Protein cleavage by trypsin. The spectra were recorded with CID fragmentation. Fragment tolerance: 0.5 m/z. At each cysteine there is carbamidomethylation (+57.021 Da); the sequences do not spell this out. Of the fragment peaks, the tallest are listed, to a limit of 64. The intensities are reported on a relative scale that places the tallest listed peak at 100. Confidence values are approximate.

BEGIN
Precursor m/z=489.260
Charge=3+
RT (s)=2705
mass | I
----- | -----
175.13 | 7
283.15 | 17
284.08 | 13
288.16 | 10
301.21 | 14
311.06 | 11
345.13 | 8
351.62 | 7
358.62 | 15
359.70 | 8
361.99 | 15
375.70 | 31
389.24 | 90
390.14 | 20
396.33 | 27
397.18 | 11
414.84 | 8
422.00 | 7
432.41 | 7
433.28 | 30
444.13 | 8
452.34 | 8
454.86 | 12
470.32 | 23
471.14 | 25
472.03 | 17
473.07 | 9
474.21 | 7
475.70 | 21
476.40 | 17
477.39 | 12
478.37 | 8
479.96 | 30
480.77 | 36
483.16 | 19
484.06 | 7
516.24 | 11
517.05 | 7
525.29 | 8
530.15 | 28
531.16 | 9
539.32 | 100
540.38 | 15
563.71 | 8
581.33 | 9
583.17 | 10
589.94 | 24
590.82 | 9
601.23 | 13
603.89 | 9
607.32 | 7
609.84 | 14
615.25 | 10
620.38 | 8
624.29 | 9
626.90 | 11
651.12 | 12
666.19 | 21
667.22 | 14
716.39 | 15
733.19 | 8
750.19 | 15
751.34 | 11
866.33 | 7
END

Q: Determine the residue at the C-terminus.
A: Arginine (R)

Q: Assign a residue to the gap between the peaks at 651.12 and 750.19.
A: They sit 99.07 apart, and that matches valine (V) (residue mass 99.07).

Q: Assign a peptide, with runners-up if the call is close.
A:
- TRYDDVDLVTIR [99%]

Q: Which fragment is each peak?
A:
| m/z | ion |
|---|---|
| 539.32 | b9^2 |
| 389.24 | y3 |
| 480.77 | b8-H2O^2 |
| 375.70 | b6^2 |
| 433.28 | b7^2 |
| 589.94 | b10^2 |
| 470.32 | y4-H2O |
| 390.14 | y3 isotope |
| 358.62 | y6^2 |
| 750.19 | b6 |
| 716.39 | y6 |
| 601.23 | y5 |
| 651.12 | b5 |
| 288.16 | y2 |
| 733.19 | b6-NH3 |
| 175.13 | y1 |